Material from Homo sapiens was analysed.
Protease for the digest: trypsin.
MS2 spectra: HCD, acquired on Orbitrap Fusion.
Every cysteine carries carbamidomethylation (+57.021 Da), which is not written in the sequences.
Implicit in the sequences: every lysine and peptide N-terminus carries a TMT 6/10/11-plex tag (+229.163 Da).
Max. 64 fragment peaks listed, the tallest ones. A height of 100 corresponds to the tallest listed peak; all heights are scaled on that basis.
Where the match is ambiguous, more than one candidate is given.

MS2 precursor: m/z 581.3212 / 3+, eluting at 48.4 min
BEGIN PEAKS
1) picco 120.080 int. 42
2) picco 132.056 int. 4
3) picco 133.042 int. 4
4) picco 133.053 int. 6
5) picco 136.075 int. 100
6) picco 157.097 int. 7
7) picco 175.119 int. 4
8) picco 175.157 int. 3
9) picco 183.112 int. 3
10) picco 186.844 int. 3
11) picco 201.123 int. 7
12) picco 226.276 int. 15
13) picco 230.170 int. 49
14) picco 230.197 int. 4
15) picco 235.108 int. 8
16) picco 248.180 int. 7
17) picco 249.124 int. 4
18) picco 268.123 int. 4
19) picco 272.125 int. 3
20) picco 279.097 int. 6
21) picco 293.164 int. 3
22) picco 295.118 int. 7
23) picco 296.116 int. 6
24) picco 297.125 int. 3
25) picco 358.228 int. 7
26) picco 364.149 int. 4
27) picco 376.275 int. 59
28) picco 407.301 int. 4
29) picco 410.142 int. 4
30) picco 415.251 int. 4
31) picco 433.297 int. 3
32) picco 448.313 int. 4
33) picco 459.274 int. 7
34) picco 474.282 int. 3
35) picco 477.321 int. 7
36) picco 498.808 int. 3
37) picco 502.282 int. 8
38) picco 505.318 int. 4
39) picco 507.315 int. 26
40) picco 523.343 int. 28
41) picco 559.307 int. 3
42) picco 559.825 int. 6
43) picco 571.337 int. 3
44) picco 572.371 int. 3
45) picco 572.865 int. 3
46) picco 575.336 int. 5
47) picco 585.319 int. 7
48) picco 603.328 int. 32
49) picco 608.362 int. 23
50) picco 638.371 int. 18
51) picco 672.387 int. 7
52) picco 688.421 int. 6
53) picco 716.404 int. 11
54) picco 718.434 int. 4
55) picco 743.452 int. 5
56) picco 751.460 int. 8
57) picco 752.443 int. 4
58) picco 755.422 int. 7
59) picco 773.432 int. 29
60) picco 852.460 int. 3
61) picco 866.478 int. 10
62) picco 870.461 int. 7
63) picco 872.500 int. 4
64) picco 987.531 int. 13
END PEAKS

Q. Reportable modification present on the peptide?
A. No reportable modification.

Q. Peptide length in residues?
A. Number of residues: 12.

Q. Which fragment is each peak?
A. 376.275 -> y1, 507.315 -> y2, 608.362 -> y3, 755.422 -> y4, 870.461 -> y5, 358.228 -> b1, 415.251 -> b2, 502.282 -> b3, 603.328 -> b4, 716.404 -> b5, 773.432 -> b6, 872.500 -> b7, 987.531 -> b8, 585.319 -> b4-H2O, 474.282 -> a3, 575.336 -> a4, 688.421 -> a5, 157.097 -> int GV, 249.124 -> int FT, 272.125 -> int GVD, 364.149 -> int DFT, 120.080 -> imm F, 230.170 -> tag ion

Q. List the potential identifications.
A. QGSTIGVDFTMK, probability 0.99

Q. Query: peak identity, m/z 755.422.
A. The signal at m/z 755.422 is annotated y4: the last 4 residues (FTMK), charge 1+.

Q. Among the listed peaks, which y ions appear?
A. y1, y2, y3, y4 and y5.

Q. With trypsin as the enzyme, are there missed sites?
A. No missed cleavages.

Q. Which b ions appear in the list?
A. b1, b2, b3, b4, b5, b6, b7 and b8.